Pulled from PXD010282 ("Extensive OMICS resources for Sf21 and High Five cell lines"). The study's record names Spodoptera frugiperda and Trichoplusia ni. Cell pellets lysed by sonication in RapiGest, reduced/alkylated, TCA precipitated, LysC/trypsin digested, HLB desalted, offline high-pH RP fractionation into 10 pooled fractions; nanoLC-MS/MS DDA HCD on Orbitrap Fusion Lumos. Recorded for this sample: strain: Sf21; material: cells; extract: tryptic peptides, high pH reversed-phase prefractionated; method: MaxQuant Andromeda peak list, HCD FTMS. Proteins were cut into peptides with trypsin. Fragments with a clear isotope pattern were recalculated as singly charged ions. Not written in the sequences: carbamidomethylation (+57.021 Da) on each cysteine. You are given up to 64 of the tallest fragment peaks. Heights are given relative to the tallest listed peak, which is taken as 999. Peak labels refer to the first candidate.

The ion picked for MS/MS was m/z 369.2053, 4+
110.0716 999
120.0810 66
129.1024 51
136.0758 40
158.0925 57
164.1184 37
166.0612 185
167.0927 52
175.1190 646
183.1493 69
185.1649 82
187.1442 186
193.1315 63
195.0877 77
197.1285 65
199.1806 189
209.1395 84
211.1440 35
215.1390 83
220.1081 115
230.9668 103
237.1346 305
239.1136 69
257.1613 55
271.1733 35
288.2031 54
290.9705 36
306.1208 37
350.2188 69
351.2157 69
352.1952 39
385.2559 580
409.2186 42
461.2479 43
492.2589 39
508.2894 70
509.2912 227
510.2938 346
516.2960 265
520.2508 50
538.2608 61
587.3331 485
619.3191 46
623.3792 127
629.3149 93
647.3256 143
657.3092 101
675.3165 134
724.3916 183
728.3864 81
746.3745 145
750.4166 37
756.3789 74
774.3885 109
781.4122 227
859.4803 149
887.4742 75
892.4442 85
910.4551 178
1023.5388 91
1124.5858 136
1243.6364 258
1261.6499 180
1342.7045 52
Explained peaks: y1 +R 175.1190, y2 +I 288.2031, y3 +P 385.2559, y3^2 193.1315, y4 +M 516.2960, y5 +A 587.3331, y6 +H 724.3916, y7 +G 781.4122, y8 +E 910.4551, y9 +L 1023.5388, y10 +T 1124.5858, y11 +H 1261.6499, b3 +LVH 350.2188, b7 750.4166, b8 +H 887.4742, y1-17 158.0925, y2-17 271.1733, y8-18 892.4442, y11-18 1243.6364, y12-18 1342.7045, a2 185.1649, a8 859.4803, int. GH-28 167.0927, int. PI-28 183.1493, int. TL-28 187.1442, int. GH 195.0877, int. TL-18 197.1285, int. VH-28 209.1395, int. PI 211.1440, int. TL 215.1390, int. VH 237.1346, int. HT 239.1136, int. HTL 352.1952, H immonium 110.0716
Candidate: LVHTLEGHAMPIR
ID confidence: almost certain
Runners-up: n/a
Molecular formula: C65H108N20O17S
Theoretical neutral mass: 1472.7922 Da
Mass error: -0.1 ppm
Matched intensity: 67%
Bonds covered: 11 of 12
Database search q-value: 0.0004
Precursor neutral mass: 1472.792 Da